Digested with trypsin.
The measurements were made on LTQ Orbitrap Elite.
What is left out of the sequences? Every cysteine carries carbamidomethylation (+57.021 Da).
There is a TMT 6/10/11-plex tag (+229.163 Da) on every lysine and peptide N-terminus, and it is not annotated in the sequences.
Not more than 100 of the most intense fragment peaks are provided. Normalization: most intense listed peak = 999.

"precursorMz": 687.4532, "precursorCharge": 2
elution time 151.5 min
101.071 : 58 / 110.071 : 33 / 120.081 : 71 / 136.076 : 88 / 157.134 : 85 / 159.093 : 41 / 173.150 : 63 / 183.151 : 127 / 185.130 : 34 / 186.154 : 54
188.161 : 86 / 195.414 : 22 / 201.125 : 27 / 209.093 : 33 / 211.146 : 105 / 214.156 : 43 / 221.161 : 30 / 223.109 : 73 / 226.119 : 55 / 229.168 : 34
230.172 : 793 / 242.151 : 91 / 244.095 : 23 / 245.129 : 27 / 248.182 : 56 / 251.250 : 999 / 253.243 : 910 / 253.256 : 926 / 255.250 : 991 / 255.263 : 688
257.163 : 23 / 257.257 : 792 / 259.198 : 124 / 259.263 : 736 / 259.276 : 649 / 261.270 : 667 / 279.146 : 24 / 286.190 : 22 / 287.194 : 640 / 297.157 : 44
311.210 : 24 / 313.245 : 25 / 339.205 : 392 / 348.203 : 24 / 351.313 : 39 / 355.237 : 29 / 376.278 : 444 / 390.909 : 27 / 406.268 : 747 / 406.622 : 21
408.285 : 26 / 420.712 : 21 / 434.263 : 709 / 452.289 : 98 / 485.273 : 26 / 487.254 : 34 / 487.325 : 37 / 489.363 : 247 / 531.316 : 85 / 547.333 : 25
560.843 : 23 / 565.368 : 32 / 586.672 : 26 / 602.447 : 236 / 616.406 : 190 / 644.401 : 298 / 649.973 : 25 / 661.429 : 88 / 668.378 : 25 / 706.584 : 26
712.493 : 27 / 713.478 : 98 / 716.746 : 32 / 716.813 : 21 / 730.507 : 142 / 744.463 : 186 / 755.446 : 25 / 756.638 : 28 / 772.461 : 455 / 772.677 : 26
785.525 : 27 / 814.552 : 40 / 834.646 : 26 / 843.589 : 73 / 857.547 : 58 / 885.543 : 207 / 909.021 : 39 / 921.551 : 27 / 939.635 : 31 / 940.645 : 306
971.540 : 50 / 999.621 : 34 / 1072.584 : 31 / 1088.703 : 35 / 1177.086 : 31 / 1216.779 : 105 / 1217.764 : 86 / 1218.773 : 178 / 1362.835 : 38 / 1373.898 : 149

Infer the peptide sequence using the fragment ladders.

Precursor record: m/z 687.4532 | charge 2+ | neutral mass 1372.892 Da.

y ions read from the C-terminal end; the starting point is water plus a proton (19.018):
y1 376.278: +357.260 = K(+229.16)
y2 489.363: +113.085 = L/I
y3 602.447: +113.084 = L/I
y4 730.507: +128.060 = Q
y5 843.589: +113.082 = L/I
y6 940.645: +97.056 = P
How far from the last y ion to MH+? 433.25 = possibly F + G, after taking off the terminal +229.16 (order not shown)

Beginning at a proton (1.007), read the b ions from the N-terminus:
b1 287.194: +286.187 = G with the terminal +229.16
b2 434.263: +147.069 = F
b3 531.316: +97.053 = P
b4 644.401: +113.085 = L/I
b5 772.461: +128.060 = Q
b6 885.543: +113.082 = L/I
Final b -> MH+ less water: 470.35 = possibly K(+229.16) + L/I (order not shown)

Match = GFPLQLIK, mass (calc.) = 1372.885 Da. The steps do not tell L from I, so the letters chosen there are not shown by the ladders.

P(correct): 99%
Ion assignments: 230.17 = tag ion | 406.27 = a2 | 434.26 = b2 | 287.19 = b1 | 772.46 = b5 | 376.28 = y1 | 339.21 = internal PLQ | 940.65 = y6 | 644.40 = b4 | 489.36 = y2 | 602.45 = y3 | 885.54 = b6 | 616.41 = a4 | 744.46 = a5 | 1373.90 = parent | 730.51 = y4 | 259.20 = a1 | 713.48 = y4-NH3 | 452.29 = internal PLQL | 531.32 = b3 | 843.59 = y5 | 120.08 = F immonium | 101.07 = Q immonium | 857.55 = a6 | 355.24 = internal LQL | 712.49 = y4-H2O